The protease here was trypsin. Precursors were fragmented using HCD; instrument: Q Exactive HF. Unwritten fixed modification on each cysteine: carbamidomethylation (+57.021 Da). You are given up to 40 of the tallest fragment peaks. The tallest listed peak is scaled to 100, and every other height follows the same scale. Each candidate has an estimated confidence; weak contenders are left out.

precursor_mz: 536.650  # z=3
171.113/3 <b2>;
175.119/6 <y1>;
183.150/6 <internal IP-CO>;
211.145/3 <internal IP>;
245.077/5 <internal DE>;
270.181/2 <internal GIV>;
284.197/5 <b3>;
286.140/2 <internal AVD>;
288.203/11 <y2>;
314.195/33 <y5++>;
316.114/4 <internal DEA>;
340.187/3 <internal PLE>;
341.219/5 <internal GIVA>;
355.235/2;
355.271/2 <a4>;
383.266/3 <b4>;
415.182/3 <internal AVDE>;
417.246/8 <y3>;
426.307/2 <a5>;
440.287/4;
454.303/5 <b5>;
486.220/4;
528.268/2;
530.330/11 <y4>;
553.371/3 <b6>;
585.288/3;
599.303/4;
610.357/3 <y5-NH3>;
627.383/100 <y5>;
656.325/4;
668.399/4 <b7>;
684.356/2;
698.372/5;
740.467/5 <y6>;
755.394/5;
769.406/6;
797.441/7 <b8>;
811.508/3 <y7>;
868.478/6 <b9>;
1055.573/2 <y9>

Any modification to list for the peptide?
No, nothing to report.

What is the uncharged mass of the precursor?
Taking the proton mass 1.00728 off the m/z and then multiplying by 3 gives 1606.928 Da.

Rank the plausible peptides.
LGIVAVDEAIPLELR - 0.99

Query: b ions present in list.
b2, b3, b4, b5, b6, b7, b8 and b9.